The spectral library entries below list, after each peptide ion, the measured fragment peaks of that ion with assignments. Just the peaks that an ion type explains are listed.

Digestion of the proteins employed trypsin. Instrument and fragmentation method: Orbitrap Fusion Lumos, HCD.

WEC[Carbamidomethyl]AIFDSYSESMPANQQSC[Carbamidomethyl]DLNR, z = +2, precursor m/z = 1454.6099
1302.587; 100 <y11>
1446.094; 36 <precursor-NH3^2>
1606.620; 24 <b13>
1172.503; 18 <y20-H2O^2>
1588.610; 16 <b13-H2O>
1445.607; 16 <precursor-H2O^2>
1520.656; 14 <y13>
1433.633; 13 <y12>
660.282; 13 <b5>
1736.731; 12 <y15>
764.335; 11 <y6>
922.376; 11 <b7>
1134.496; 10 <y9>
175.119; 9 <y1>
1475.574; 9 <b12>
892.396; 7 <y7>
1649.697; 7 <y14>
1986.811; 6 <y17>
289.162; 6 <y2>
Confidence in the match: 0.99